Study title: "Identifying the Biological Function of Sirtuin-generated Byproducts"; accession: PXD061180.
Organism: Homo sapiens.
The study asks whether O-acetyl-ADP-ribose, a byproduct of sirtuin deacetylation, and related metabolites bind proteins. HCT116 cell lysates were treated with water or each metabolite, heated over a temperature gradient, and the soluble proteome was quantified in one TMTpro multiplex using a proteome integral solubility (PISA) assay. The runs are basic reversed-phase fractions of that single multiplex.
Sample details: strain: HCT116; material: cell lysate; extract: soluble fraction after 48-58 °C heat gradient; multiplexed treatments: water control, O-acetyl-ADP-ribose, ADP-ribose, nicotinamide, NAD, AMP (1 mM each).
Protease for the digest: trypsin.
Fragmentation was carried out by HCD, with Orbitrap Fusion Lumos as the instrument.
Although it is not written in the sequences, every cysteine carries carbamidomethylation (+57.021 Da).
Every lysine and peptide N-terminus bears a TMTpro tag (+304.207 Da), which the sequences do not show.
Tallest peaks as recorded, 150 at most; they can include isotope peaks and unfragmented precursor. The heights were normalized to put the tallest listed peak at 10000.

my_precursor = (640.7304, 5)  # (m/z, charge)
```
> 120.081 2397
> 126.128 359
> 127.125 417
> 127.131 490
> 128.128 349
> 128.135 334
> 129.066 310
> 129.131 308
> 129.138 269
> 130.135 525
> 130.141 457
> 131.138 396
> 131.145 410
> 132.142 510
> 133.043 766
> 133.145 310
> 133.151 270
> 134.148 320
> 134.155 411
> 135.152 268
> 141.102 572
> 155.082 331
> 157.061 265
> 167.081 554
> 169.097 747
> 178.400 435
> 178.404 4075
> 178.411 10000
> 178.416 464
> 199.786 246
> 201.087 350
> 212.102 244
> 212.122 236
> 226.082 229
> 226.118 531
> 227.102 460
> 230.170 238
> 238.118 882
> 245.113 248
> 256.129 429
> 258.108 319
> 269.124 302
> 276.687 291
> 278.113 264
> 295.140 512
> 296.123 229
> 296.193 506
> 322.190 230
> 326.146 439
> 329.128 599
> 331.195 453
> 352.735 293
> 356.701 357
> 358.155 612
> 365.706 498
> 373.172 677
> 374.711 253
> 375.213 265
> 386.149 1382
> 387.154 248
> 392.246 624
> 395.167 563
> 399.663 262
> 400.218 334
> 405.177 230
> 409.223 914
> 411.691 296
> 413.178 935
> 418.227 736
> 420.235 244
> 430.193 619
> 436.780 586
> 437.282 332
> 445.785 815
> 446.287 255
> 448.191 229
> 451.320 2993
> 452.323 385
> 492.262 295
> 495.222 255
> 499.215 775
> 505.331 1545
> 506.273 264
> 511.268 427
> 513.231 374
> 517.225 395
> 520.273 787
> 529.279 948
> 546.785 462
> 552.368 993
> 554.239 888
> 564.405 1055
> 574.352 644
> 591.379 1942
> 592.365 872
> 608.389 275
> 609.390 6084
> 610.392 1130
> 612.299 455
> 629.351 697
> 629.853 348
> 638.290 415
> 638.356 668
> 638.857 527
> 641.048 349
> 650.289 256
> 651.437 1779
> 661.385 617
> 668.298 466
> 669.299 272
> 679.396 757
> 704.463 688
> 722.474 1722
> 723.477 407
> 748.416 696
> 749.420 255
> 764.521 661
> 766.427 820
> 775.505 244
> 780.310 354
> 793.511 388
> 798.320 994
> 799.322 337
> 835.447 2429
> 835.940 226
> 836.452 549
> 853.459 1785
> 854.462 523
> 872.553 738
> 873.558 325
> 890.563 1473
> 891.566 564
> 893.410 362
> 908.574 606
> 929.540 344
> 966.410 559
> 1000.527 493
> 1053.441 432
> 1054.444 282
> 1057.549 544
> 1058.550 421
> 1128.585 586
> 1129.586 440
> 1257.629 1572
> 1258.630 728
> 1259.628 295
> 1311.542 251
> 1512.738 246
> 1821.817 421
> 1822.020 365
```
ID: SISSSSFGAEPSAPGGGGSPGACPALGTK [almost certain]
Modified residues: only the fixed ones; Elemental formula: C124[13C]14H221N33[15N]4O47S; Calculated monoisotopic mass: 3198.6112 Da; Explained intensity: 60%; Bond coverage: 18 of 28; Source protein: Reticulon-3 (RTN3, O95197); Location: 12-40; Species: Homo sapiens; Measured neutral mass: 3198.616 Da
Interpreted peaks: 609.39 (y3); 451.32 (y1); 835.45 (b6-H2O); 120.08 (imm F); 591.38 (y3-H2O); 853.46 (b6); 722.47 (y4); 1257.63 (b10); 505.33 (b2); 890.56 (y6); 386.15 (internal-PGAC); 610.39 (y3 M+1); 552.37 (y2); 413.18 (internal-PGGGGS); 554.24 (internal-PGACPA); 238.12 (internal-PSA-H2O); 592.37 (b3); 766.43 (b5); 445.79 (y6 2+); 133.04 (imm C(cam)); 679.40 (b4); 169.10 (internal-AP); 872.55 (y6-H2O); 1258.63 (b10 M+1); 629.35 (y10-H2O 2+); 748.42 (b5-H2O); 704.46 (y4-H2O); 638.36 (y10 2+); 574.35 (b3-H2O); 392.25 (b1); 661.39 (b4-H2O); 329.13 (internal-ACP); 436.78 (y6-H2O 2+); 1128.59 (b9); 141.10 (internal-AP-CO); 891.57 (y6 M+1); 836.45 (b6-H2O M+1); 1057.55 (b8); 226.12 (internal-APG); 638.86 (y10 2+ M+1); 130.14 (tag reporter); 854.46 (b6 M+1); 132.14 (tag reporter); 296.19 (y3-H2O 2+); 1000.53 (b7); 127.13 (tag reporter); 227.10 (internal-EP); 130.14 (tag reporter); 1129.59 (b9 M+1); 326.15 (internal-PGGGG); 256.13 (internal-PSA); 1058.55 (b8 M+1); 127.13 (tag reporter); 134.16 (tag reporter); 131.15 (tag reporter); 723.48 (y4 M+1); 131.14 (tag reporter); 793.51 (y5); 452.32 (y1 M+1); 126.13 (tag reporter); 201.09 (internal-AE); 128.13 (tag reporter); 629.85 (y10-H2O 2+ M+1); 128.14 (tag reporter); 437.28 (y6-H2O 2+ M+1); 155.08 (internal-PG); 873.56 (y6-H2O M+1); 134.15 (tag reporter); 258.11 (internal-GAE); 129.07 (internal-GA); 133.15 (tag reporter); 129.13 (tag reporter); 269.12 (internal-PGGG); 1259.63 (b10 M+2); 352.74 (y4-H2O 2+); 276.69 (y2 2+); 133.15 (tag reporter); 129.14 (tag reporter); 135.15 (tag reporter); 446.29 (y6 2+ M+1); 749.42 (b5-H2O M+1); 387.15 (internal-PGAC M+1); 1512.74 (b13); 212.10 (internal-PGG); 775.51 (y5-H2O); 405.18 (internal-FGAE)